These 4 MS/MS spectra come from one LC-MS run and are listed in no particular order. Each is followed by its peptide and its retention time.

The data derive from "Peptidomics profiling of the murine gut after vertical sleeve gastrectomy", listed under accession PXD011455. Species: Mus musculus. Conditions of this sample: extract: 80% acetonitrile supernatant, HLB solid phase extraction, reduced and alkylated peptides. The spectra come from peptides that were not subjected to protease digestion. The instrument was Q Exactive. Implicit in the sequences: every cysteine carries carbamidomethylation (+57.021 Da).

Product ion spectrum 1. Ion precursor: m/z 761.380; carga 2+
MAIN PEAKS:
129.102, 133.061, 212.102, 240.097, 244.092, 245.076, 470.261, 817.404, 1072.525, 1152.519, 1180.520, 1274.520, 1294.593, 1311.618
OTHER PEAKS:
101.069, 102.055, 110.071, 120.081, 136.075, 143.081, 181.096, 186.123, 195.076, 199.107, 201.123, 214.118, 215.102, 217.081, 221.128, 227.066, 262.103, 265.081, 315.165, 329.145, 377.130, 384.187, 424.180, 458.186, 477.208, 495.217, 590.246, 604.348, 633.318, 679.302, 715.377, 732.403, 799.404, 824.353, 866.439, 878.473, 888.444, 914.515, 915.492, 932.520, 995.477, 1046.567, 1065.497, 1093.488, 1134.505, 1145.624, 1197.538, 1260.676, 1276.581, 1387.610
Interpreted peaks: 133.06 = y1; 262.10 = y2; 377.13 = y3; 590.25 = y5; 604.35 = b5; 732.40 = b6; 932.52 = b8; 1046.57 = b9; 1145.62 = b10; 1260.68 = b11; 244.09 = y2-H2O; 245.08 = y2-NH3; 458.19 = y4-H2O; 715.38 = b6-NH3; 914.52 = b8-H2O; 915.49 = b8-NH3; 221.13 = a2; 315.17 = int(TVN); 329.15 = int(NVD); 101.07 = immonium Q; 102.06 = immonium E; 120.08 = immonium F
Putative peptide: TFKNLQTVNVDEN
Assignment confidence: 99%
Could also be: nothing close
Elution time: 39.9 minutes

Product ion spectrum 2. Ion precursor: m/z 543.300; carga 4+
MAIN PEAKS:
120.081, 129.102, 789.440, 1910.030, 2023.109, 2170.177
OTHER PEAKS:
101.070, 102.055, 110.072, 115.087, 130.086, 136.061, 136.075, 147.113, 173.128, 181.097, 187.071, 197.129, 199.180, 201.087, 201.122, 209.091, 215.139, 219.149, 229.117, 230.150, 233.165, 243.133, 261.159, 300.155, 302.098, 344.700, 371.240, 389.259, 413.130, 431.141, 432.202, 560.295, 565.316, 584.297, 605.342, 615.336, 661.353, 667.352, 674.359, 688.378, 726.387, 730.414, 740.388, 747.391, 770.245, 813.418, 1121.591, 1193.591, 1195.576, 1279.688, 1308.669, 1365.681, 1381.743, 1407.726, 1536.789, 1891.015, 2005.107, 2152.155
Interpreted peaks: 432.20 = y3; 560.30 = y4; 344.70 = y5^2; 789.44 = y6; 1193.59 = y10; 1365.68 = y12; 813.42 = y14^2; 1910.03 = y16; 2023.11 = y17; 261.16 = b2; 389.26 = b3; 1381.74 = b12; 2005.11 = y17-H2O; 371.24 = b3-H2O; 233.17 = a2; 2170.18 = precursor; 120.08 = immonium F
Putative peptide: FLKRLFTASTTDTKKPRC
Assignment confidence: 99%
Could also be: nothing close
Elution time: 30.8 minutes

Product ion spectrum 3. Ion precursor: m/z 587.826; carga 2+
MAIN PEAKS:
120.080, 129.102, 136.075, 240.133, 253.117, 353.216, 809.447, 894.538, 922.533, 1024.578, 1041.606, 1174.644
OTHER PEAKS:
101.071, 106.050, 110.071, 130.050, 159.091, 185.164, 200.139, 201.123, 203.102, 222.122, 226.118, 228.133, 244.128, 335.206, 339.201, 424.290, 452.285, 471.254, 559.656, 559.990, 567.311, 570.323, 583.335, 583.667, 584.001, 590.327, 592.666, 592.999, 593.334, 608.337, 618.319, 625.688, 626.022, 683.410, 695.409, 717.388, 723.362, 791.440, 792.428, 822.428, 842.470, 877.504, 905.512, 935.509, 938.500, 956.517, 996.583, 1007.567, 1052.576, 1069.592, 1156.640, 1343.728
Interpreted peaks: 106.05 = y1; 253.12 = y2; 608.34 = y5; 723.36 = y6; 822.43 = y7; 935.51 = y8; 240.13 = b2; 353.22 = b3; 452.29 = b4; 567.31 = b5; 695.41 = b6; 809.45 = b7; 922.53 = b8; 1069.59 = b9; 590.33 = y5-H2O; 222.12 = b2-H2O; 335.21 = b3-H2O; 339.20 = b6-H2O^2; 791.44 = b7-H2O; 792.43 = b7-NH3; 905.51 = b8-NH3; 1052.58 = b9-NH3; 424.29 = a4; 894.54 = a8; 1041.61 = a9; 1174.64 = precursor; 200.14 = int(NI-CO); 228.13 = int(NI); 244.13 = int(DK); 471.25 = int(DKNI); 101.07 = immonium Q; 120.08 = immonium F
Putative peptide: (-17.03)-QKLVDKNIFS
Assignment confidence: 99%
Could also be: nothing close
Elution time: 47.3 minutes

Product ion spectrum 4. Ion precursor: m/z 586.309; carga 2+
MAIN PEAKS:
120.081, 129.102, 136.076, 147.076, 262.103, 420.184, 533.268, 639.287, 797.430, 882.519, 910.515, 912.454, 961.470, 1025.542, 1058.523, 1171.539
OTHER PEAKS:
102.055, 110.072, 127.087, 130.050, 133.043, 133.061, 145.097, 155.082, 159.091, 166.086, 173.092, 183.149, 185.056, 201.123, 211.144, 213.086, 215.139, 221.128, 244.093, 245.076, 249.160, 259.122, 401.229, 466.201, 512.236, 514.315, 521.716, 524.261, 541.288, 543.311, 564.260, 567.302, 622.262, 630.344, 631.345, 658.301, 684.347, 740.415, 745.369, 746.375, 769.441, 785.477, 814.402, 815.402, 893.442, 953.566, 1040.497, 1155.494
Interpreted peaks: 147.08 = y1; 262.10 = y2; 658.30 = y6; 814.40 = y7; 961.47 = y8; 1058.52 = y9; 211.14 = b2; 514.32 = b4; 740.42 = b6; 797.43 = b7; 910.52 = b8; 1025.54 = b9; 130.05 = y1-NH3; 244.09 = y2-H2O; 245.08 = y2-NH3; 183.15 = a2; 882.52 = a8; 401.23 = int(PFR); 512.24 = int(PEGLD); 684.35 = int(PFRPEG); 102.06 = immonium E; 120.08 = immonium F
Putative peptide: LPFRPEGLDQ
Assignment confidence: 99%
Could also be: nothing close
Elution time: 45.2 minutes